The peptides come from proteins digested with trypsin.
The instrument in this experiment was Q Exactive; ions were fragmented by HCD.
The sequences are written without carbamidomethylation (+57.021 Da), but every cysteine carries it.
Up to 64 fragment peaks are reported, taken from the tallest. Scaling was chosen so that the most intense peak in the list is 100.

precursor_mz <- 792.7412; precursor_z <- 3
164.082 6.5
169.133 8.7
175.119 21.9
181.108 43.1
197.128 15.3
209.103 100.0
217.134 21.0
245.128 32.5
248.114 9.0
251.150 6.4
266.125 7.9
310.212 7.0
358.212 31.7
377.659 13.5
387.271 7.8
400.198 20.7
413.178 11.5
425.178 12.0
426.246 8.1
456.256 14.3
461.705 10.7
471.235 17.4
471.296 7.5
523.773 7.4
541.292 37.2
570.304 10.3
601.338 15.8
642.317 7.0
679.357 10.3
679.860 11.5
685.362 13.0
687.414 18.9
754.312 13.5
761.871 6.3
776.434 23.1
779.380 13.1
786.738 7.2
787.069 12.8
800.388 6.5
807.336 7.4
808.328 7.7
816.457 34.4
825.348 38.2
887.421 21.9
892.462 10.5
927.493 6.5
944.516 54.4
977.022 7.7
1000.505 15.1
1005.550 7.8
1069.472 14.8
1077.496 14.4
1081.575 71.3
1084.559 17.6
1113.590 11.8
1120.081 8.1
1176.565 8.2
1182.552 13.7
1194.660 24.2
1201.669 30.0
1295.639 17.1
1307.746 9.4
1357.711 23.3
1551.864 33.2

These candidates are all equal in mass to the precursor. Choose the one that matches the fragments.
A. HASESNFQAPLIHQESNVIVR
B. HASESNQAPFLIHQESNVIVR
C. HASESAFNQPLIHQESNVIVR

B, namely HASESNQAPFLIHQESNVIVR. Matched b and y ions stand at 16 for A, 23 for B and 16 for C.

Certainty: 0.99
What each peak is: 175.119 (y1), 181.108 (a2), 209.103 (b2), 217.134 (internal-PF-CO), 245.128 (internal-PF), 251.150 (internal-IH), 266.125 (internal-HQ), 358.212 (internal-PFL), 377.659 (b7 2+), 387.271 (y3), 413.178 (b8 2+), 425.178 (b4), 461.705 (b9 2+), 471.296 (internal-PFLI), 541.292 (y9 2+), 687.414 (y6), 754.312 (b7), 776.434 (y13 2+), 786.738 (precursor-H2O 3+), 787.069 (precursor-NH3 3+), 807.336 (b8-H2O), 808.328 (b8-NH3), 816.457 (y7), 825.348 (b8), 927.493 (y8-NH3), 944.516 (y8), 1069.472 (b10), 1081.575 (y9), 1084.559 (y19 2+), 1120.081 (y20 2+), 1182.552 (b11), 1194.660 (y10), 1295.639 (b12), 1307.746 (y11), 1551.864 (y13)
Likely co-fragmented peptide: YVHAVAESYGVPVILHTDHAAK [z=3] - 400.198 (b3), 426.246 (y4), 471.235 (b4), 570.304 (b5), 642.317 (y6), 779.380 (y7), 892.462 (y8), 1005.550 (y9), 1077.496 (b10), 1176.565 (b11), 1201.669 (y11)